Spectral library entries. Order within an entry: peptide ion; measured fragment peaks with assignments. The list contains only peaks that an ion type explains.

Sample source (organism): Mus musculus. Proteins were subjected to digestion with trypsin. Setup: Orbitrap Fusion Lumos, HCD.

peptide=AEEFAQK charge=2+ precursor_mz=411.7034
120.081: 25 imm F
129.102: 27 y1-H2O
130.086: 12 y1-NH3
147.113: 24 y1
173.092: 100 a2
183.077: 5 b2-H2O
191.117: 4 internal FA-CO
200.103: 16 internal AQ
201.087: 43 b2
219.113: 6 internal FA
249.123: 16 internal EF-CO
257.160: 21 y2-H2O
258.145: 45 y2-NH3
275.171: 18 y2
277.118: 14 internal EF
329.180: 6 y3-NH3
346.208: 34 y3
347.171: 10 internal FAQ
348.155: 9 internal EFA
388.149: 12 internal EEF-H2O
406.161: 4 internal EEF
493.275: 26 y4
604.303: 12 y5-H2O
622.314: 26 y5
733.346: 6 y6-H2O
751.356: 8 y6
Reliability: 99%

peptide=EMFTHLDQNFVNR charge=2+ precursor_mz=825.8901
120.080: 24 imm F
175.118: 15 y1
233.095: 26 a2
239.114: 12 internal TH
261.091: 24 b2
289.163: 8 y2
535.300: 8 y4
571.791: 34 y9^2
622.314: 12 y10^2
628.260: 14 b5-H2O
646.271: 9 b5
649.342: 13 y5
695.851: 7 y11^2
760.376: 12 y6-NH3
777.402: 53 y6
816.890: 17 precursor-H2O^2
875.408: 8 y7-NH3
892.431: 89 y7
1005.511: 100 y8
1125.540: 7 y9-NH3
1142.572: 53 y9
1243.618: 30 y10
1390.682: 13 y11
Reliability: 99%

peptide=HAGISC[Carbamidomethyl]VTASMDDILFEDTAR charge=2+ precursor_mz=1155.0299
175.119: 18 y1
181.109: 38 a2
209.103: 100 b2
248.114: 26 b3-H2O
266.125: 40 b3
347.205: 49 y3
351.215: 33 a4
379.209: 32 b4
462.233: 18 y4
626.273: 14 b6
697.346: 18 a7
725.339: 23 b7
851.428: 16 y7
964.507: 42 y8
1079.531: 36 y9
1146.524: 49 precursor-NH3^2
1412.633: 32 y12
1413.631: 47 y12 iso1
1483.683: 22 y13
1584.712: 48 y14
1585.713: 79 y14 iso1
Reliability: 99%